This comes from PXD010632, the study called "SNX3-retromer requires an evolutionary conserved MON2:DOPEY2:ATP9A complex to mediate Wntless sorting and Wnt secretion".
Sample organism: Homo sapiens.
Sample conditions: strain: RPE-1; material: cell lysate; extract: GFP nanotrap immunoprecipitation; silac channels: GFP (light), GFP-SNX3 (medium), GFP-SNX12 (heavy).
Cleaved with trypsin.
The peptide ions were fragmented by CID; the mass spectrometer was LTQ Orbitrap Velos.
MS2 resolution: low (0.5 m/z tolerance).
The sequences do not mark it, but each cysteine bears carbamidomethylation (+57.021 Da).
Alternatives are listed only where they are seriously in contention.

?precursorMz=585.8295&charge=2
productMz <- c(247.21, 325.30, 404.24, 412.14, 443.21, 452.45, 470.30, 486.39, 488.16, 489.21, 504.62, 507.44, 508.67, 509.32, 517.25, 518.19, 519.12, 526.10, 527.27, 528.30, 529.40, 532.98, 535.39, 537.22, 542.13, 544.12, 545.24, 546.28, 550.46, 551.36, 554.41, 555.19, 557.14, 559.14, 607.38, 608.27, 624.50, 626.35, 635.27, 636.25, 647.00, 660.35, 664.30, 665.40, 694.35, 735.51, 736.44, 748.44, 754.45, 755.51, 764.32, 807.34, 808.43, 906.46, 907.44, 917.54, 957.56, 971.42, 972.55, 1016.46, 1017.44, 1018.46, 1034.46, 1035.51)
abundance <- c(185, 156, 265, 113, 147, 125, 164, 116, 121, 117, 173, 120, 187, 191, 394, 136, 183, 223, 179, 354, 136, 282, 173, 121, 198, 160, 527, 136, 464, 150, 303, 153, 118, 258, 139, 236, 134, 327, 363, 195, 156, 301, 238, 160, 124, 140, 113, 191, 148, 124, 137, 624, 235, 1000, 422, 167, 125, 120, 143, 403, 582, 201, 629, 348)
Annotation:
545.24 → y4
660.35 → y5
807.34 → y6
404.24 → y6(2+)
906.46 → y7
1034.46 → y8
626.35 → b5
754.45 → b6
917.54 → b7
1016.46 → b8
608.27 → b5-H2O
546.28 → y4 iso1
808.43 → y6 iso1
907.44 → y7 iso1
1035.51 → y8 iso1
Best candidate: K(+8)QVFDQYVK(+8) 0.99
Intensity explained: 38%; Bonds covered: 8 of 8; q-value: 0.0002; Source protein: Transcription elongation regulator 1 (TCERG1, O14776); Location: 703-711; Taxon: Homo sapiens; Residues whose order the peaks leave open: none